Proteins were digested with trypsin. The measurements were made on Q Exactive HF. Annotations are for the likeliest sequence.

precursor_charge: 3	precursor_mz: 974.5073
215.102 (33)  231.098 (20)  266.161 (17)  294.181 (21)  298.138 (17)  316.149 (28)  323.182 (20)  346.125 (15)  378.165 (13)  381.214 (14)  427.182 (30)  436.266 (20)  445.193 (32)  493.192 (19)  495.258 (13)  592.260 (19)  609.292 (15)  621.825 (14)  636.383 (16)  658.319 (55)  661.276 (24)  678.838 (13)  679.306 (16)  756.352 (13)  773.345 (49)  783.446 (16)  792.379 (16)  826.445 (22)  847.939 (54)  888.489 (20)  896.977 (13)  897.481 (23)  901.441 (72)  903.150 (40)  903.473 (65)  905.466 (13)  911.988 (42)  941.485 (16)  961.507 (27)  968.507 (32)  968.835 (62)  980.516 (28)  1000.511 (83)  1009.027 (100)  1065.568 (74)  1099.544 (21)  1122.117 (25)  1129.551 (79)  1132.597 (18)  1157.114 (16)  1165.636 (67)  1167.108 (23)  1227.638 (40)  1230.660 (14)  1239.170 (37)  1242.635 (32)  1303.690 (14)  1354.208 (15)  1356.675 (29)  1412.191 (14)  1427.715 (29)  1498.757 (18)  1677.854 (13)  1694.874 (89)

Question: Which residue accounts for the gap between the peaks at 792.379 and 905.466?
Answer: The separation is 113.087, consistent with leucine or isoleucine (L/I) at residue mass 113.084.

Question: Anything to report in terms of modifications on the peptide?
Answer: Negative.

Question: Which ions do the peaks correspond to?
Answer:
294.18,y2
381.21,y3
495.26,y4
658.32,y5
773.35,y6
901.44,y7
1000.51,y8
1129.55,y9
1242.64,y10
621.83,y10(2+)
1356.68,y11
678.84,y11(2+)
1427.72,y12
1498.76,y13
1694.87,y15
847.94,y15(2+)
911.99,y16(2+)
980.52,y17(2+)
1009.03,y18(2+)
1065.57,y19(2+)
1122.12,y20(2+)
1165.64,y21(2+)
1239.17,y22(2+)
1303.69,y23(2+)
1354.21,y24(2+)
941.49,y25(3+)
215.10,b2
316.15,b3
445.19,b4
592.26,b5
792.38,b7
905.47,b8
1099.54,b10
1227.64,b11
896.98,b17(2+)
961.51,b18(2+)
1132.60,b21(2+)
1677.85,y15-NH3
903.47,y16-NH3(2+)
1157.11,y21-NH3(2+)
1230.66,y22-NH3(2+)
298.14,b3-H2O
427.18,b4-H2O
661.28,b6-H2O
968.51,precursor-H2O(3+)
968.84,precursor-NH3(3+)
231.10,internal TE
266.16,internal HK
323.18,internal GHK
346.13,internal DTE
378.17,internal TEF
436.27,internal LGHK
493.19,internal DTEF
897.48,b17(2+) iso1

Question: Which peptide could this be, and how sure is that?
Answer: VDTEFSILGHKPVAANLEVKDYNSFK [secure]